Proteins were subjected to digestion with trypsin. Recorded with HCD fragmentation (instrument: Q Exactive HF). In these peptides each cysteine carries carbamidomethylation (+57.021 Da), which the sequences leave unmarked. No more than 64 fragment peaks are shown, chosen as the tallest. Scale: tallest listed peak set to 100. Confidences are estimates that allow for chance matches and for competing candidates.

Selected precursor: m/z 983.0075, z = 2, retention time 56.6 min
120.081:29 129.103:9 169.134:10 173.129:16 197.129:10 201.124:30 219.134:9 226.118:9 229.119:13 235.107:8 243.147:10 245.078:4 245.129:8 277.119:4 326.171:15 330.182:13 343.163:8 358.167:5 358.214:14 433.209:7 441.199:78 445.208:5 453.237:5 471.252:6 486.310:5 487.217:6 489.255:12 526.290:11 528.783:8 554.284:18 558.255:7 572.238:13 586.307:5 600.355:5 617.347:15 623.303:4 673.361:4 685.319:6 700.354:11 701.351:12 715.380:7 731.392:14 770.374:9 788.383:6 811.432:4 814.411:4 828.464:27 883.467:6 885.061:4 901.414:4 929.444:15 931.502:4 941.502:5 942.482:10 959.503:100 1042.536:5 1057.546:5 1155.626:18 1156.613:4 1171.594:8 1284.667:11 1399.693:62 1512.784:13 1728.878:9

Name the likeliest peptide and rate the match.
DLNKPFLMPVEDIFSIS (99%)

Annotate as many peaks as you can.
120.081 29 imm F
129.103 9 n/a
169.134 10 internal PV-CO
173.129 16 n/a
197.129 10 internal PV
201.124 30 a2
219.134 9 y2
226.118 9 n/a
229.119 13 b2
235.107 8 internal FS
243.147 10 internal NK
245.078 4 internal ED
245.129 8 internal PF
277.119 4 n/a
326.171 15 internal PVE
330.182 13 n/a
343.163 8 b3
358.167 5 n/a
358.214 14 internal PFL
433.209 7 n/a
441.199 78 internal PVED
445.208 5 n/a
453.237 5 y4
471.252 6 b4
486.310 5 internal KPFL
487.217 6 n/a
489.255 12 internal PFLM
526.290 11 n/a
528.783 8 b9 2+
554.284 18 internal PVEDI
558.255 7 n/a
572.238 13 n/a
586.307 5 internal PFLMP
600.355 5 n/a
617.347 15 n/a
623.303 4 n/a
673.361 4 n/a
685.319 6 n/a
700.354 11 b12 2+
701.351 12 internal PVEDIF
715.380 7 b6
731.392 14 n/a
770.374 9 n/a
788.383 6 n/a
811.432 4 b7-NH3
814.411 4 n/a
828.464 27 b7
883.467 6 n/a
885.061 4 n/a
901.414 4 n/a
929.444 15 n/a
931.502 4 n/a
941.502 5 b8-H2O
942.482 10 b8-NH3
959.503 100 b8
1042.536 5 n/a
1057.546 5 n/a
1155.626 18 b10
1156.613 4 n/a
1171.594 8 n/a
1284.667 11 b11
1399.693 62 b12
1512.784 13 b13
1728.878 9 b15-H2O

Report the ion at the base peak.
The ion at m/z 959.503 is b8, corresponding to the first 8 residues (DLNKPFLM), charge 1+.

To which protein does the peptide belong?
Elongation factor Tu, mitochondrial (TUF1, P02992), residues 244 to 260.